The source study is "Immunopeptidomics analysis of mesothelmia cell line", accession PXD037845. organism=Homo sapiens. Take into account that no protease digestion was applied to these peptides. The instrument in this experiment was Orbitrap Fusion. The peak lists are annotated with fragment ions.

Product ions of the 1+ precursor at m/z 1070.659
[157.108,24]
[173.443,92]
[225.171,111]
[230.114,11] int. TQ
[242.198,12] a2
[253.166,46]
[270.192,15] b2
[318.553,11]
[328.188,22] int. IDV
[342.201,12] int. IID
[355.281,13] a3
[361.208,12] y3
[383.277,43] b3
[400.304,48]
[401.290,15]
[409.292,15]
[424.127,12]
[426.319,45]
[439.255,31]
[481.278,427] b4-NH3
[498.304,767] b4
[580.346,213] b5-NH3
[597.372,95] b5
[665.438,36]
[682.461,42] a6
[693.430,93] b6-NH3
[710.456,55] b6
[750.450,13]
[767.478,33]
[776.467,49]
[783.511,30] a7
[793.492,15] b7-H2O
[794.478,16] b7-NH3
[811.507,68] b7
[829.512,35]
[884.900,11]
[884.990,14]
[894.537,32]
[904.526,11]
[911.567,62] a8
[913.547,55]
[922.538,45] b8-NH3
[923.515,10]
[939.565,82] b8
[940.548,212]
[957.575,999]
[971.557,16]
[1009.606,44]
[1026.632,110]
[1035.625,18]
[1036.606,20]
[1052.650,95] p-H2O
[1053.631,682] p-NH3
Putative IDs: {"RIIDVITQI": "99%"}
Monoisotopic mass: 1069.6495 Da
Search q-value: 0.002
Protein: B2 bradykinin receptor (BDKRB2, P30411)
Taxon: Homo sapiens
Measured neutral mass: 1069.652 Da